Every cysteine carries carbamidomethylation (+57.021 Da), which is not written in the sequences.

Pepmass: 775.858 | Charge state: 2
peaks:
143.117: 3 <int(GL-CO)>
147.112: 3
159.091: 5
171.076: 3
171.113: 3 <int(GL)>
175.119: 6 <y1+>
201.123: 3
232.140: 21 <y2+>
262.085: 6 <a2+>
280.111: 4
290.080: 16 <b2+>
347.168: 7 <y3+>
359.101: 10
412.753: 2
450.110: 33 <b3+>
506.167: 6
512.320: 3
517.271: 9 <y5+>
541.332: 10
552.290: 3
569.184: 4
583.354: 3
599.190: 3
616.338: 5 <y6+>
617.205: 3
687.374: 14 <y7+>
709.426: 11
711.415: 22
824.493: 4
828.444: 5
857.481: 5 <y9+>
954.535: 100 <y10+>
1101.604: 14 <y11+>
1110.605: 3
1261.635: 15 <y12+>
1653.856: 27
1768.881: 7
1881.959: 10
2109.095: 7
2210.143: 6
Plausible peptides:
  CECFPGLAVGLDGR (confidence 0.99)
Molecular formula: C65H103N19O21S2
Calculated mass: 1549.7017 Da
Share of listed intensity explained: 61%
Backbone bonds with an ion: 10 of 13
Protein match: Fibrillin-1 (FBN1, P35555)
Protein positions: 637-650
Taxon: Homo sapiens
Neutral mass: 1549.701 Da

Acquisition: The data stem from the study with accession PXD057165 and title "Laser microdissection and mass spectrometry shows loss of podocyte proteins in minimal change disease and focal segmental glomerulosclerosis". Taxonomy: Homo sapiens. For digestion, trypsin was used. These spectra were measured on Q Exactive.